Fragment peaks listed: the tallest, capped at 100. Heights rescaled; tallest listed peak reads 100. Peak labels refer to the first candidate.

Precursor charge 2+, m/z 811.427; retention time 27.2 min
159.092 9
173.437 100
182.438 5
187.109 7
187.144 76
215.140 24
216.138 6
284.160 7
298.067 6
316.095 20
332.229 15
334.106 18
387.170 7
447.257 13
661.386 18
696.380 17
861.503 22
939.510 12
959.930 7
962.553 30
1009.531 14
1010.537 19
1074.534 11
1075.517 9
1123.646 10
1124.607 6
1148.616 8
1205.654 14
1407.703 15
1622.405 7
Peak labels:
332.23,y3 +GKK
447.26,y4 +D
661.39,y6 +TI
861.50,y8 +TV
962.55,y9 +T
1148.62,y10 +W
1205.65,y11 +G
1407.70,y13 +SD
215.14,b2 +TL
284.16,b3-H2O
187.14,a2
159.09,imm(W)
Candidate peptides:
1) TLSDGWTTVTIDGKK [99%]
Mods: none; Monoisotopic mass: 1620.8359 Da; Intensity explained: 47%; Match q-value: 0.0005; Precursor neutral mass: 1620.839 Da

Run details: The sample derives from Clostridioides difficile 630. The sample: strain: 630; material: cell lysate; extract: RNA-bait pull-down eluate (streptavidin beads). Cleavage enzyme: trypsin. Note that the data were acquired on Orbitrap Fusion with HCD fragmentation.